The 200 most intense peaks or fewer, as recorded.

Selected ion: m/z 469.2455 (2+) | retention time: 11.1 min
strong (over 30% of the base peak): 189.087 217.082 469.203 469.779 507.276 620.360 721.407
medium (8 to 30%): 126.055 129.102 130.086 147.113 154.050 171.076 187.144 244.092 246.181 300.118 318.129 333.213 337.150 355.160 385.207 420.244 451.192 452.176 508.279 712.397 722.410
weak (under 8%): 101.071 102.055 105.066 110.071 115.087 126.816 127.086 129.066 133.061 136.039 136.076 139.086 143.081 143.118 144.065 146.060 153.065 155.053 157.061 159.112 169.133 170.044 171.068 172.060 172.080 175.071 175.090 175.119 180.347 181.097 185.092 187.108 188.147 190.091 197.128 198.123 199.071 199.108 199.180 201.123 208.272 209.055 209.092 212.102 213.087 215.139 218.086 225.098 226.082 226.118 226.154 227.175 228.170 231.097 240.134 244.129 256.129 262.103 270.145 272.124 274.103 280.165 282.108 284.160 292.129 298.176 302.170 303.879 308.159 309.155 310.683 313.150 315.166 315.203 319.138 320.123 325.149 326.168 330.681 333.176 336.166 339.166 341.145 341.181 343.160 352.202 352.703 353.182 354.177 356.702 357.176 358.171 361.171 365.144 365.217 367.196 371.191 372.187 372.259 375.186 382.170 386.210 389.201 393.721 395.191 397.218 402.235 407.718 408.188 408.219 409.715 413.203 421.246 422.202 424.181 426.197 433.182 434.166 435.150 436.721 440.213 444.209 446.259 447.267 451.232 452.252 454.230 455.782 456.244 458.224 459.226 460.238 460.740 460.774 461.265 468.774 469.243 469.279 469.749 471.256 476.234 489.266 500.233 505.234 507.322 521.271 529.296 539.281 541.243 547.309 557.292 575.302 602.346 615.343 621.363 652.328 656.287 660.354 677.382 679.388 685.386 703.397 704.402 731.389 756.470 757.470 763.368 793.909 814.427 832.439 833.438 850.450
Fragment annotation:
m/z 147.113: y1 +K
m/z 246.181: y2 +V
m/z 333.213: y3 +S
m/z 420.244: y4 +S
m/z 507.276: y5 +S
m/z 620.360: y6 +I
m/z 310.683: y6++
m/z 721.407: y7 +T
m/z 850.450: y8 +E
m/z 217.082: b2 +SE
m/z 318.129: b3 +T
m/z 129.102: y1-H2O
m/z 130.086: y1-NH3
m/z 228.170: y2-H2O
m/z 315.203: y3-H2O
m/z 402.235: y4-H2O
m/z 489.266: y5-H2O
m/z 602.346: y6-H2O
m/z 302.170: y6-NH3++
m/z 703.397: y7-H2O
m/z 352.202: y7-H2O++
m/z 832.439: y8-H2O
m/z 199.071: b2-H2O
m/z 300.118: b3-H2O
m/z 413.203: b4-H2O
m/z 500.233: b5-H2O
m/z 189.087: a2
m/z 460.238: parent-H2O++
m/z 469.243: parent++
m/z 157.061: int SS-H2O
m/z 159.112: int SV-CO
m/z 175.071: int SS
m/z 187.108: int SV
m/z 187.144: int TI-CO
m/z 197.128: int TI-H2O
m/z 201.123: int IS
m/z 213.087: int ET-H2O
m/z 215.139: int TI
m/z 231.097: int ET
m/z 244.092: int SSS-H2O
m/z 262.103: int SSS
m/z 361.171: int SSSV
m/z 375.186: int ISSS
m/z 389.201: int TISS
m/z 102.055: imm. E
m/z 188.147: int TI-CO 13C
m/z 190.091: a2 13C
m/z 218.086: b2 13C
m/z 352.703: y7-H2O++ 13C
m/z 421.246: y4 13C
m/z 460.740: parent-H2O++ 13C
m/z 469.749: parent++ 13C
m/z 508.279: y5 13C
m/z 621.363: y6 13C
m/z 704.402: y7-H2O 13C
m/z 722.410: y7 13C
m/z 833.438: y8-H2O 13C
Sequences that fit:
  SETISSSVK (secure)
Theoretical neutral mass: 936.4764 Da; Mass error: +0.1 ppm; Bond coverage: 8 of 8; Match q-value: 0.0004; Protein: Cardiomyopathy-associated protein 5 (CMYA5, Q8N3K9); Position in protein: 2062-2070; Species: Homo sapiens; Measured neutral mass: 936.476 Da; Order taken from the database: none

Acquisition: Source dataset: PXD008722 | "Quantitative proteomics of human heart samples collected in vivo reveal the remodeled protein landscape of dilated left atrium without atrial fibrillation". The sample is from Homo sapiens. Experimental condition: material: right atrium biopsy; clinical group: mitral valve regurgitation; fraction: 9. Enzymatic digestion was performed using trypsin. Instrument: Q Exactive; fragmentation: HCD.